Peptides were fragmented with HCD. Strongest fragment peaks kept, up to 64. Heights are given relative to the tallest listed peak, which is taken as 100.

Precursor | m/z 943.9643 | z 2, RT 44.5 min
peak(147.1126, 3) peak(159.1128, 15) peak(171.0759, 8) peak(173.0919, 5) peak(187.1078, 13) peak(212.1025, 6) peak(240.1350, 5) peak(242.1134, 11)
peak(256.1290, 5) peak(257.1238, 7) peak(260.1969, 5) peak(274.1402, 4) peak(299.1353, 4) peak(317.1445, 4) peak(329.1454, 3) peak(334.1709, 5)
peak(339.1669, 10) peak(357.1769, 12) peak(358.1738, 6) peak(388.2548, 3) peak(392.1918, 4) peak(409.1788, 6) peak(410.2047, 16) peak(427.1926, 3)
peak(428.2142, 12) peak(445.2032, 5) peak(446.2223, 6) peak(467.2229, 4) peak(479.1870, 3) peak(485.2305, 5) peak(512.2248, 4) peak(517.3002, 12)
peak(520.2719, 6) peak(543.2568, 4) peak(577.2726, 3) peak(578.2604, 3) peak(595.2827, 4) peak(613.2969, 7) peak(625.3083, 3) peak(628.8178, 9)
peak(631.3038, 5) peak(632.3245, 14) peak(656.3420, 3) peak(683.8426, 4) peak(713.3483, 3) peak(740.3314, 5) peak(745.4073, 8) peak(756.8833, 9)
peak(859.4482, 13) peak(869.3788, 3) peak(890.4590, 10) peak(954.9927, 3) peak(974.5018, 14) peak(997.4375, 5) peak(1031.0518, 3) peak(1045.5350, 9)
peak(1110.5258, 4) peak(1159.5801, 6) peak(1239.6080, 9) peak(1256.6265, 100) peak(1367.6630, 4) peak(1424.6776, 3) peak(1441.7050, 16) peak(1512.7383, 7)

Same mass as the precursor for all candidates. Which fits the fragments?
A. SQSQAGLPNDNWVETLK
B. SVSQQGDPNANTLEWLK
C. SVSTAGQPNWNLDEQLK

The answer is C. Matched b and y ions stand at 2 for A, 4 for B and 18 for C.

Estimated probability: 99%
Fragment matches: 147.1126 y1+, 159.1128 a2+, 173.0919 internal-TA, 187.1078 b2+, 212.1025 internal-PN, 256.1290 b3-H2O+, 257.1238 internal-AGQ, 260.1969 y2+, 274.1402 b3+, 317.1445 internal-STAG, 357.1769 b4-H2O+, 358.1738 internal-TAGQ, 388.2548 y3+, 428.2142 b5-H2O+, 446.2223 b5+, 485.2305 b6-H2O+, 512.2248 internal-PNWN, 517.3002 y4+, 613.2969 b7-H2O+, 625.3083 internal-PNWNL, 628.8178 y10++, 631.3038 b7+, 632.3245 y5+, 683.8426 y11-H2O++, 740.3314 internal-PNWNLD, 745.4073 y6+, 756.8833 y13++, 859.4482 y7+, 1045.5350 y8+, 1159.5801 y9+, 1239.6080 y10-NH3+, 1256.6265 y10+, 1367.6630 y11-NH3+, 1424.6776 y12-NH3+, 1441.7050 y12+, 1512.7383 y13+